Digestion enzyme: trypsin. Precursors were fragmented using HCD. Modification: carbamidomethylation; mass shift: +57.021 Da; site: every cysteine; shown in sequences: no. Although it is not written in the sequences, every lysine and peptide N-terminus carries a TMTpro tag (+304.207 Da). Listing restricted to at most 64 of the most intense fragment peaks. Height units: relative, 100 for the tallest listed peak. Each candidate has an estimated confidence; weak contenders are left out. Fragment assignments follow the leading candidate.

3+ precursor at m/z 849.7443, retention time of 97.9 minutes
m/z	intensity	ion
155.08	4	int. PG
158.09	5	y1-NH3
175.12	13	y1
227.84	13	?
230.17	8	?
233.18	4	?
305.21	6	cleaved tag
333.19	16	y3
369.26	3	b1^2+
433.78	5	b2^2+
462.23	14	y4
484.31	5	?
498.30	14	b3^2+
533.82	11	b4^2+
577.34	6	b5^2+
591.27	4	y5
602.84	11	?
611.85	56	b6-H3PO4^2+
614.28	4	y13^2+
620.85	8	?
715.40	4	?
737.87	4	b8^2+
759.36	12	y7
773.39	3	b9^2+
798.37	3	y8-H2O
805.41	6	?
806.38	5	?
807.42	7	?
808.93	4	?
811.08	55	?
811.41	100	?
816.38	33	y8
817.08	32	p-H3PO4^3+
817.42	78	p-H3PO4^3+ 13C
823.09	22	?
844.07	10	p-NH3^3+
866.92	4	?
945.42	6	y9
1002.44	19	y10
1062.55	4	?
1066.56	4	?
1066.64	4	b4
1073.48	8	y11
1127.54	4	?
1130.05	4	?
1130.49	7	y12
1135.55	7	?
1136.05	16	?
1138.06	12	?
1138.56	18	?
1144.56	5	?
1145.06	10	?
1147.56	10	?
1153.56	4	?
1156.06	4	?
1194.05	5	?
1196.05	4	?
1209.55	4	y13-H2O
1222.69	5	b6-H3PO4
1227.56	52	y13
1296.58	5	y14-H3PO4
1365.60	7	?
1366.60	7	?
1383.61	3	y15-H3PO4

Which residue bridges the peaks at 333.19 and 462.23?
The spacing comes out at 129.04. That corresponds to glutamate (E), residue mass 129.04.

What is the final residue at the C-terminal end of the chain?
R (arginine).

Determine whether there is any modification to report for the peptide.
Reportable modification: yes; phosphorylation on S6.

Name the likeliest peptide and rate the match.
KEEASS(+79.97)PGAGEGPAEEGTR
Conf.: firm

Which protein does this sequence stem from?
Protein FAM83H (FAM83H, Q6ZRV2), residues 1142 to 1160.